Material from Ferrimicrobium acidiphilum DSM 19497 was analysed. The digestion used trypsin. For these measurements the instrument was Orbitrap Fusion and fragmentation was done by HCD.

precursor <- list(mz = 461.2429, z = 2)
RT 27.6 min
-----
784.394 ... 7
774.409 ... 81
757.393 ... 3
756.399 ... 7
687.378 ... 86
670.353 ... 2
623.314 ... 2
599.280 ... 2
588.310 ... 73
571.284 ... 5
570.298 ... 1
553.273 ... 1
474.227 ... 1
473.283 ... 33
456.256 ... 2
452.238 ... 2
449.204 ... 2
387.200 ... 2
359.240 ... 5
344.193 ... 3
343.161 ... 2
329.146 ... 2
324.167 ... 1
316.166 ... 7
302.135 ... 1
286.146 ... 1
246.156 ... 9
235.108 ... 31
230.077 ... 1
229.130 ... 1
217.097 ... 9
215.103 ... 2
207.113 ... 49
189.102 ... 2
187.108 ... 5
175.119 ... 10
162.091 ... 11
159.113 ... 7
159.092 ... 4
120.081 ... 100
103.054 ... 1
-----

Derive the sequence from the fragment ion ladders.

The 2+ precursor at m/z 461.2429 corresponds to a neutral mass of 920.471 Da.

y series read C-terminus first; origin at water plus a proton (19.018):
y1 175.119: +156.101 = R
y2 246.156: +71.037 = A
y3 359.240: +113.084 = L/I
y4 473.283: +114.043 = N
y5 588.310: +115.027 = D
y6 687.378: +99.068 = V
y7 774.409: +87.031 = S
Whole peptide (MH+) minus the last y ion: 147.07 = F

Reading the b ions from the N-terminus, with a proton (1.007) as the start:
b2 235.108: +234.101 = a gap, perhaps A + Y, or F + S, or H + P
b4 449.204: +214.096 = a gap, perhaps D + V

The sequence assigned to this spectrum is FSVDNLAR, and its computed mass is 920.472 Da. The masses do not tell L from I, so that choice is not read from the ladders.

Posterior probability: 99%
Fragment assignments:
m/z 120.081: imm F
m/z 159.113: int(SV-CO)
m/z 175.119: y(1)
m/z 187.108: int(SV)
m/z 207.113: a(2)
m/z 215.103: int(VD)
m/z 217.097: b(2)-H2O
m/z 229.130: y(2)-NH3
m/z 230.077: int(DN)
m/z 235.108: b(2)
m/z 246.156: y(2)
m/z 286.146: y(5)-NH3++
m/z 302.135: int(SVD)
m/z 316.166: b(3)-H2O
m/z 329.146: int(VDN)
m/z 343.161: int(DNL)
m/z 344.193: y(6)++
m/z 359.240: y(3)
m/z 449.204: b(4)
m/z 452.238: prec-H2O++
m/z 456.256: y(4)-NH3
m/z 473.283: y(4)
m/z 570.298: y(5)-H2O
m/z 571.284: y(5)-NH3
m/z 588.310: y(5)
m/z 670.353: y(6)-NH3
m/z 687.378: y(6)
m/z 756.399: y(7)-H2O
m/z 774.409: y(7)